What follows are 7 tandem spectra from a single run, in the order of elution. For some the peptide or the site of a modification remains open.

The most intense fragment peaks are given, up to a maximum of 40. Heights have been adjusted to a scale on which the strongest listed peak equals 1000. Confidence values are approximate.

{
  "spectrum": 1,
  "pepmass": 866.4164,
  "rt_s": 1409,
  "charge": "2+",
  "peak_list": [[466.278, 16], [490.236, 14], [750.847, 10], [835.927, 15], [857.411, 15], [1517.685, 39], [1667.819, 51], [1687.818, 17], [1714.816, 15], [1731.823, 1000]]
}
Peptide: TLGTM(ox)IASDTSGDYRK (tentative)
Peak identities:
mz,ion
466.278,y3
750.847,y14-NH3^2
857.411,precursor-H2O^2
1517.685,y14
1731.823,precursor

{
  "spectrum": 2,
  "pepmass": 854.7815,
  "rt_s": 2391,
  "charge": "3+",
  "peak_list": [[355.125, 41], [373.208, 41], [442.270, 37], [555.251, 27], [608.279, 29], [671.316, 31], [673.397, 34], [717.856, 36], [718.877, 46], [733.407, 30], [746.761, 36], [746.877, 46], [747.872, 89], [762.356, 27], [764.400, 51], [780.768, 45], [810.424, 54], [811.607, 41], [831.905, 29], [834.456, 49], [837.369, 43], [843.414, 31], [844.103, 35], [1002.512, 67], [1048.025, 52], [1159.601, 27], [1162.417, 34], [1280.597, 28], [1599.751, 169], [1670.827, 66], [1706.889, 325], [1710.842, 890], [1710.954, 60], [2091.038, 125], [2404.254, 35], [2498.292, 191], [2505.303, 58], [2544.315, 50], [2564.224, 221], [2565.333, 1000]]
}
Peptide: GTITVSAQELKDNRVVTM(ox)EVEAR (fairly confident)
Precursor mass error: +4.2 ppm; Organism: Bos taurus
Peak identities:
mz,ion
373.208,b4
717.856,y12^2
1002.512,y17^2
2091.038,y18
2404.254,y21
2505.303,y22

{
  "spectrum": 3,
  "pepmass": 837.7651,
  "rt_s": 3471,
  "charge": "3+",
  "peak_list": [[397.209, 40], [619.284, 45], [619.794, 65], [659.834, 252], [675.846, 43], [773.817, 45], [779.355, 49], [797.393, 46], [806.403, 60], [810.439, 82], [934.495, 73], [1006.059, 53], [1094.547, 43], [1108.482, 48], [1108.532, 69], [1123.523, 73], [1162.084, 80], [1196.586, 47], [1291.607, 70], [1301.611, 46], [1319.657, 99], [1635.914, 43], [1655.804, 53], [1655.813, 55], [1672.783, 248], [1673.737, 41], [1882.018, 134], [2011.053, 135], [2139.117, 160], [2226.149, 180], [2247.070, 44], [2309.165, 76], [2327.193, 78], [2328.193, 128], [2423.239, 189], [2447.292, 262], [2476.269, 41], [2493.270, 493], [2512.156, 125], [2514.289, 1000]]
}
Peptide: SPTSQEVM(ox)FLTIQVKGPTQEFK (fairly confident)
Precursor mass error: +0.3 ppm; Organism: Bos taurus
Peak identities:
mz,ion
806.403,y7
934.495,y8
1635.914,y14
1882.018,y16
2011.053,y17
2139.117,y18
2226.149,y19
2309.165,y20-H2O
2327.193,y20
2328.193,y20 isotope

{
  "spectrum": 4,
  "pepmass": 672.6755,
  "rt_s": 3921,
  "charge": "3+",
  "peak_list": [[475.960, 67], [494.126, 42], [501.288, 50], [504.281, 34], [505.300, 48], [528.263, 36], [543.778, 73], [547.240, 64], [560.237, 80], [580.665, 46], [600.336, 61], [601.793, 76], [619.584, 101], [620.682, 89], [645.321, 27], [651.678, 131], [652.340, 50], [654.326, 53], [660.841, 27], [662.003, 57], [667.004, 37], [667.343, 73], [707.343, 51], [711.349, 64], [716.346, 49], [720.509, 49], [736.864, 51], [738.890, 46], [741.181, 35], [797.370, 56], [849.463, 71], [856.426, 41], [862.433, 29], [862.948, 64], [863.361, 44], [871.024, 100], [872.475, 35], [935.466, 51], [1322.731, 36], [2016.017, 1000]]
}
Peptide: (pyro)-QDRFAGLHFFNPVPLM(ox)K (fairly confident)
Precursor mass error: -2.0 ppm
Peak identities:
mz,ion
504.281,y4
528.263,b9^2
601.793,b10^2
667.004,precursor-NH3^3
667.343,precursor-NH3^3 isotope
707.343,b12^2
935.466,b16^2
2016.017,precursor

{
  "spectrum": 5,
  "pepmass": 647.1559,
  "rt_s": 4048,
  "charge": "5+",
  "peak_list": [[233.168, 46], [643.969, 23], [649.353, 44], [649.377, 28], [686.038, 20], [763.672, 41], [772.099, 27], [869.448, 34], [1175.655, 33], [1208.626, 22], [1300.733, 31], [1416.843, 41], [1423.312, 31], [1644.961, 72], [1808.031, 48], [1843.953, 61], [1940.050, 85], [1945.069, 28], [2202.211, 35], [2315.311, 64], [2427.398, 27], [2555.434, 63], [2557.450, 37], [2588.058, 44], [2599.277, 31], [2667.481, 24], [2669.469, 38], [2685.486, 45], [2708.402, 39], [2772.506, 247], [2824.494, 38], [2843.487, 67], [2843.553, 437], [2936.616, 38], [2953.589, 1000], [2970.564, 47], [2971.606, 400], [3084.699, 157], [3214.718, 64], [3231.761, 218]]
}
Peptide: FLQASEELLKQHYIDLKDRPFFPGLVK (fairly confident)
Precursor mass error: -1.9 ppm; Organism: Bos taurus
Peak identities:
mz,ion
233.168,a2
772.099,y19^3
1175.655,y10
1416.843,y12
1644.961,y14
1808.031,y15
1945.069,y16
2427.398,y20
2667.481,y22-H2O
2685.486,y22
2772.506,y23
2843.553,y24
2953.589,y25-H2O
2971.606,y25
3084.699,y26
3231.761,precursor

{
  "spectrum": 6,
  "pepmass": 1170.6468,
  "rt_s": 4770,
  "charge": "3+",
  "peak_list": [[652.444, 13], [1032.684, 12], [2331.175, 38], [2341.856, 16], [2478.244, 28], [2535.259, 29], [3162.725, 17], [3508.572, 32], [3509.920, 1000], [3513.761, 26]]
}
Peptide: YIAPTILTDVDPGTKVM(ox)QEEIFGPILPIVPVK (tentative)
Peak identities:
mz,ion
652.444,y6
1032.684,y10
2331.175,b21
2478.244,b22
2535.259,b23
3162.725,y29
3509.920,precursor

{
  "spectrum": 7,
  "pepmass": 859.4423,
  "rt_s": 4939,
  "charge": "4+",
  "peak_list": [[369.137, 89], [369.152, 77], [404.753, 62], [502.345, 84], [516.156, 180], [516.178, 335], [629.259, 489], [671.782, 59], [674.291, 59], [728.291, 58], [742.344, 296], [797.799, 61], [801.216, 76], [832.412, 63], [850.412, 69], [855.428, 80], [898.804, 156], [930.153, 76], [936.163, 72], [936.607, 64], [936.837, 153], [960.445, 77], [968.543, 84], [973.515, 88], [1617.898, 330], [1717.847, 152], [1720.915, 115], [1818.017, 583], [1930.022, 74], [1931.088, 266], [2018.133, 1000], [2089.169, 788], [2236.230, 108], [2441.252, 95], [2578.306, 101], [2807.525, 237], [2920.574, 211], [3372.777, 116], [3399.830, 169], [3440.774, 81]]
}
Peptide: (pyro)-QAADM(ox)ILLDDNFASIVTGVEEGRLIFDNLKK (fairly confident)
Precursor mass error: -1.1 ppm
Peak identities:
mz,ion
369.137,b4
516.178,b5
629.259,b6
742.344,b7
855.428,b8
936.163,y25^3
1617.898,y14
1818.017,y16
1931.088,y17
2018.133,y18
2089.169,y19
2236.230,y20

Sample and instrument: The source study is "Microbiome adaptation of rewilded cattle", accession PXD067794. The biological source of the sample is Bos taurus. The study examines the gut microbiome of a herd of rewilded cattle foraging on forest plants, grasses and seaweeds, using metagenomics, metaproteomics and plant DNA sequencing. Faecal samples from one collection period were analysed by metaproteomics to see which forages are digested and how microbial functions look. Microbial cells washed off faeces with tert-butanol/Tween buffer, bead-beaten in SDS lysis buffer, cleaned by SDS-PAGE, in-gel trypsin digestion; nano-LC-MS/MS on a timsTOF Pro. Experimental condition: material: feces; setting: rewilded free-ranging herd, forest and coastal foraging; extract: microbial cell protein, in-gel tryptic digest. For digestion, trypsin was used. Acquired on timsTOF Pro.